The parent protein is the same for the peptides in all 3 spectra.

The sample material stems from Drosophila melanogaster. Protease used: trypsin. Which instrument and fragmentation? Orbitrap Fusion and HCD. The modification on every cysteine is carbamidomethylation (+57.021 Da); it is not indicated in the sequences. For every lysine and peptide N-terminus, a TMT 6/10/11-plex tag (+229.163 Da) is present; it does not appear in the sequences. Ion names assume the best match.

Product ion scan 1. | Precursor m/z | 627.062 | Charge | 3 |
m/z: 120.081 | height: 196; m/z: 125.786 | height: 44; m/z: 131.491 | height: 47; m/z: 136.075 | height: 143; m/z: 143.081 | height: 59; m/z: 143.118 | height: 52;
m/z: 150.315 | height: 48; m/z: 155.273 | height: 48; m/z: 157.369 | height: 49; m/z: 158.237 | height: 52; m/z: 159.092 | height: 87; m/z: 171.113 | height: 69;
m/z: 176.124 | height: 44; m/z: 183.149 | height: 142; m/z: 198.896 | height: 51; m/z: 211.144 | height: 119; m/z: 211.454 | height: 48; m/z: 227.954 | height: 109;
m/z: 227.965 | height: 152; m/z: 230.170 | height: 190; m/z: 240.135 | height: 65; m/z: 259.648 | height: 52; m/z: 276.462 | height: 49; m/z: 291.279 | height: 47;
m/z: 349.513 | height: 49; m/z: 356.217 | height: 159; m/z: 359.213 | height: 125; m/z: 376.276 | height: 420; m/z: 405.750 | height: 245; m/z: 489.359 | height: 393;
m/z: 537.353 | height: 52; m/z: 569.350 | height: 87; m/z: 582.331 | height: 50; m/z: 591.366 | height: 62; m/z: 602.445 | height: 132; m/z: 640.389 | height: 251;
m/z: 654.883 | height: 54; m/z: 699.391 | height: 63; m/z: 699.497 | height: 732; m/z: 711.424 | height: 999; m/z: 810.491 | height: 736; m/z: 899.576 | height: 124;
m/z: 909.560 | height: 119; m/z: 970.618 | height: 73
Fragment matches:
  143.081 AA internal
  143.118 AV-CO internal
  171.113 AV internal
  183.149 PL-CO internal
  211.144 PL internal
  230.170 whole tag
  359.213 b1
  376.276 y1
  489.359 y2
  569.350 b3
  602.445 y3
  640.389 b4
  699.497 y4
  711.424 b5
  810.491 b6
  899.576 y6
  909.560 b7
  970.618 y7
Best match: EPLAAVVAAEPLLK (secure, 99%)

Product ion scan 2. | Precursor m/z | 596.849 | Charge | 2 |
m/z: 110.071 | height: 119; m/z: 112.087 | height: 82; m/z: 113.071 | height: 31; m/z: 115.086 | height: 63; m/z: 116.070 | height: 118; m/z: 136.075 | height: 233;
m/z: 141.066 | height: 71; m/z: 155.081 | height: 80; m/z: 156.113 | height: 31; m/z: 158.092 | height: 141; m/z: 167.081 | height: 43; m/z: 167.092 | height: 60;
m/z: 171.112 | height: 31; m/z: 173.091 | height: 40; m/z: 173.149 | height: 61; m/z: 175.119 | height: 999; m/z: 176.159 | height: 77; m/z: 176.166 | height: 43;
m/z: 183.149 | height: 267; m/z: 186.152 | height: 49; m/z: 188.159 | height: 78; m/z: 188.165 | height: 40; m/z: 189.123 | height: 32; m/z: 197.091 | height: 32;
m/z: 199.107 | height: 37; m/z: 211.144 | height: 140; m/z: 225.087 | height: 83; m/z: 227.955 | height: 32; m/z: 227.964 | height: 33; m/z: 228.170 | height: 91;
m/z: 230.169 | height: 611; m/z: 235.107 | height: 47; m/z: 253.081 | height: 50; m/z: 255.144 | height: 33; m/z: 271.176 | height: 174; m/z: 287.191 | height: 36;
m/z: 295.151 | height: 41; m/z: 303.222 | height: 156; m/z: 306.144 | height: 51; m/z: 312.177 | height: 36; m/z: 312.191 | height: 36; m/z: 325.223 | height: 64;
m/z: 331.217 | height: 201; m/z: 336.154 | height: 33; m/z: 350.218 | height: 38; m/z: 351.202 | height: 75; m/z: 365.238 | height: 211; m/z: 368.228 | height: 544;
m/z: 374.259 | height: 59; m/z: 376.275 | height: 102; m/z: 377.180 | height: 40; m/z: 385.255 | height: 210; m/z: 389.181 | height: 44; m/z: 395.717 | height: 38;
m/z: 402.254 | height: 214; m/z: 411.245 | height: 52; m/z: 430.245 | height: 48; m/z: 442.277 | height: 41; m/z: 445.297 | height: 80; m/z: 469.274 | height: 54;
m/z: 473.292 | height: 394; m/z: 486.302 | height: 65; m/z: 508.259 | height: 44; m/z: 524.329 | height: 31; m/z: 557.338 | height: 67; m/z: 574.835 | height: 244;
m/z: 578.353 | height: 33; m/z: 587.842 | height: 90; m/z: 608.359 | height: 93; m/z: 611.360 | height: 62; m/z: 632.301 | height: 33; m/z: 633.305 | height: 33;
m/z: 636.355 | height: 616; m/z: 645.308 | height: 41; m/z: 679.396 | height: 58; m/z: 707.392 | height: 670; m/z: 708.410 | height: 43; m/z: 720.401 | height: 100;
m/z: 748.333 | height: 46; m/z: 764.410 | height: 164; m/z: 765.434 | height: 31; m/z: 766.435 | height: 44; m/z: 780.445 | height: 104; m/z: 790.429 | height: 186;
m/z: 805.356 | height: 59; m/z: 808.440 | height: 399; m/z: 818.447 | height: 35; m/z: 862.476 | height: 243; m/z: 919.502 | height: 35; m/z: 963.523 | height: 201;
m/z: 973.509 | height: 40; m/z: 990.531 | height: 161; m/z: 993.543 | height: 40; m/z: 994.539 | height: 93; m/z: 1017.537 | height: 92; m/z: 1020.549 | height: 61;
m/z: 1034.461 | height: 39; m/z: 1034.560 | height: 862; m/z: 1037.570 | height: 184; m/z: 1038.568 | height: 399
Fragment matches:
  112.087 R-NH3 immonium
  136.075 Y immonium
  155.081 AT-H2O internal
  158.092 y1-NH3
  171.112 TP-CO internal
  173.091 AT internal
  175.119 y1
  183.149 PL-CO internal
  199.107 TP internal
  211.144 PL internal
  230.169 whole tag
  235.107 AY internal
  271.176 y2-NH3
  303.222 a1
  306.144 AAY internal
  312.191 TPL internal
  331.217 b1
  336.154 YAT internal
  368.228 y3-NH3
  374.259 a2
  377.180 AAYA internal
  385.255 y3
  402.254 b2
  445.297 a3
  469.274 y4-NH3
  473.292 b3
  486.302 y4
  557.338 y5
  587.842 p-H2O++
  608.359 a4
  636.355 b4
  679.396 a5
  707.392 b5
  720.401 y6
  780.445 a6
  790.429 b6-H2O
  808.440 b6
  862.476 y8
Best match: TAAYATPLR (secure, 99%)

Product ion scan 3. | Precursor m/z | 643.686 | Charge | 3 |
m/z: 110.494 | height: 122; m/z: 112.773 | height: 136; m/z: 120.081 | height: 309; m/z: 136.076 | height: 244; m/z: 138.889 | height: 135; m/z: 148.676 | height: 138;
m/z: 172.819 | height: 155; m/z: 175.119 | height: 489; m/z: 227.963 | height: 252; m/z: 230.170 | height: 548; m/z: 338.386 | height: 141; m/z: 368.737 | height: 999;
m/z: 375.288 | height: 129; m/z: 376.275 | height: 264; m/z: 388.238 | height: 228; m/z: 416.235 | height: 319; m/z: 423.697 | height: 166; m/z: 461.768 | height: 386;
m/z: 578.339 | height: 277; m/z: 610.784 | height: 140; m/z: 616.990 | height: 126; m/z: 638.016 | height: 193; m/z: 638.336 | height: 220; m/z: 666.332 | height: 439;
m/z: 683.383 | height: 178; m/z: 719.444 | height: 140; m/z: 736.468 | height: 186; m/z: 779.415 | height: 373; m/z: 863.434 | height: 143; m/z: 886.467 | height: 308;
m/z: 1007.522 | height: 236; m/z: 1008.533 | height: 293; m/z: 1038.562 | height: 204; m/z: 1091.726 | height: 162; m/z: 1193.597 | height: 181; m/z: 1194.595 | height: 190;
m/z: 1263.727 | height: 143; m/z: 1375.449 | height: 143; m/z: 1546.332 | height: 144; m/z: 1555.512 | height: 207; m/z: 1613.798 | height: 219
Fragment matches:
  120.081 F immonium
  136.076 Y immonium
  175.119 y1
  230.170 whole tag
  368.737 y4++
  388.238 a2
  416.235 b2
  461.768 y6++
  638.016 p-NH3+++
  638.336 a4
  666.332 b4
  719.444 y4-NH3
  736.468 y4
  779.415 b5
  1007.522 b7
  1008.533 b7 13C
  1193.597 b9
  1194.595 b9 13C
  1263.727 y9
Best match: GEYSLIDADGFKR (secure, 99%)

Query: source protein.
Ccp84Ae (Ccp84Ae, O97062).

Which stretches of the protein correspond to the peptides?
GEYSLIDADGFKR (79-91), EPLAAVVAAEPLLK (110-123), TAAYATPLR (189-197).

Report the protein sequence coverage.
17% of the protein: 36 of 208 residues.